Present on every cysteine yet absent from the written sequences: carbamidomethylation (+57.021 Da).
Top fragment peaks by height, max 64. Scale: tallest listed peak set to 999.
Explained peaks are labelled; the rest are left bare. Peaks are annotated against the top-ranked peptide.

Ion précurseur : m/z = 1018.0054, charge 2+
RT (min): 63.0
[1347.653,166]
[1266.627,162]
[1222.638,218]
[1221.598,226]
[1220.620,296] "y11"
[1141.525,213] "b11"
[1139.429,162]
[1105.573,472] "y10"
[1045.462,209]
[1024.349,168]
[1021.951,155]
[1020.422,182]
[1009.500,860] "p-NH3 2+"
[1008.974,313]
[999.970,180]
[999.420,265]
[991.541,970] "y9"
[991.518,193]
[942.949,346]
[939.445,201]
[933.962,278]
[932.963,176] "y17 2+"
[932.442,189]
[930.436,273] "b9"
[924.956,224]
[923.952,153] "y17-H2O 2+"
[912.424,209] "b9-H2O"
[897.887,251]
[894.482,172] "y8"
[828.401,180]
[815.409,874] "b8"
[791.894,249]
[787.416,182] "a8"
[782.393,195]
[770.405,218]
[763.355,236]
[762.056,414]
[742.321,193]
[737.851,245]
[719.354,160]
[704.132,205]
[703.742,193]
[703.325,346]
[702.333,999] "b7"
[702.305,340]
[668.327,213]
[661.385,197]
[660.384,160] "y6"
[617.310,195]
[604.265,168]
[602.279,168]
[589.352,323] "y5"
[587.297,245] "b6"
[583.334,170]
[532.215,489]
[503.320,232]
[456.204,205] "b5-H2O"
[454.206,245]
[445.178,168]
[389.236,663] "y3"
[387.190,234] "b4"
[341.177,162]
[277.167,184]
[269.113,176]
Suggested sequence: AVSESLDIDNPSFASIIEK, 99%
Molecular formula: C89H143N21O33 | Theoretical neutral mass: 2034.0157 Da | Error: -9.6 ppm | Intensity explained: 43% | Bond coverage: 11 of 18 | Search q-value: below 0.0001 | Measured neutral mass: 2033.996 Da | Residues the ladder does not order: A1-V2, S3-E4, S5-L6, S12-F13, S15-I16, I17-K19

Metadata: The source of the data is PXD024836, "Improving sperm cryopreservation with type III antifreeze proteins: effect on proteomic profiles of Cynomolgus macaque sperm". Sample details: organism: Macaca fascicularis; material: sperm. enzyme=trypsin. Acquired on timsTOF Pro.